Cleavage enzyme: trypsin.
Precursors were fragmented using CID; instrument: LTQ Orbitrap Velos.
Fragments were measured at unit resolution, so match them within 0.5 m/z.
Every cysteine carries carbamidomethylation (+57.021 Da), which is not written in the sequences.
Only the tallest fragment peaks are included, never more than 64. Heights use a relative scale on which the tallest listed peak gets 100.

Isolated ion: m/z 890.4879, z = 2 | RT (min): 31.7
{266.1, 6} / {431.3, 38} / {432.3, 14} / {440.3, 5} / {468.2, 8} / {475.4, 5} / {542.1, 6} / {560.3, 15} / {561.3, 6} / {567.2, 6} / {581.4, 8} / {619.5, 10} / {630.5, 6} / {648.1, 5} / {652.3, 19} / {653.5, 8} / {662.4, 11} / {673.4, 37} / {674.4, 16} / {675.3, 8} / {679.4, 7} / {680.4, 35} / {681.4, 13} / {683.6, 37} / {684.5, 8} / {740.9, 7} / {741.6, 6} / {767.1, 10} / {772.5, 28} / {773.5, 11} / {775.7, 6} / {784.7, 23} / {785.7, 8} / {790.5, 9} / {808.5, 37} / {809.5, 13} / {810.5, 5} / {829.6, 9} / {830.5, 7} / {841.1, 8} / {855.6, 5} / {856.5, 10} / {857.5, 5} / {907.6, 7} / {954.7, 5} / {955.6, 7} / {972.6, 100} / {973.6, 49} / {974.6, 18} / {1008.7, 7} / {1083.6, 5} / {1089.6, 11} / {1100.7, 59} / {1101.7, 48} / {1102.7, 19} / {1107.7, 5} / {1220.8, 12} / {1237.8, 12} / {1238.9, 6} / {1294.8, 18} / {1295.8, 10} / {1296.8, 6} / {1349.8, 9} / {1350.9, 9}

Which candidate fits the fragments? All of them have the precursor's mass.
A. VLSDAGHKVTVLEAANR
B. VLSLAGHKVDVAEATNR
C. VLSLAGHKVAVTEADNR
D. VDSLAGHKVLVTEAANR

Option: A; peptide: VLSDAGHKVTVLEAANR. Counting the matched b and y ions gives 22 for A, 8 for B, 9 for C and 16 for D.

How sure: confident, 99%
Fragment assignments:
ion	m/z
y4	431.3
y5	560.3
y6	673.4
y7	772.5
y9	972.6
y10	1100.7
y11	1237.8
y11(2+)	619.5
y12	1294.8
y12(2+)	648.1
y13(2+)	683.6
y14(2+)	740.9
y15(2+)	784.7
y16(2+)	841.1
b7	680.4
b8	808.5
b9	907.6
b10	1008.7
b11	1107.7
b12	1220.8
b13	1349.8
y8-H2O	855.6
y8-NH3	856.5
y9-H2O	954.7
y9-NH3	955.6
y10-NH3	1083.6
b5-H2O	468.2
b7-H2O	662.4
b8-H2O	790.5
b11-H2O	1089.6
a7	652.3
y4+i	432.3
y5+i	561.3
y6+i	674.4
b7+i	681.4
y7+i	773.5
b8+i	809.5
y8-NH3+i	857.5
y9+i	973.6
y10+i	1101.7
y11+i	1238.9
y12+i	1295.8
b13+i	1350.9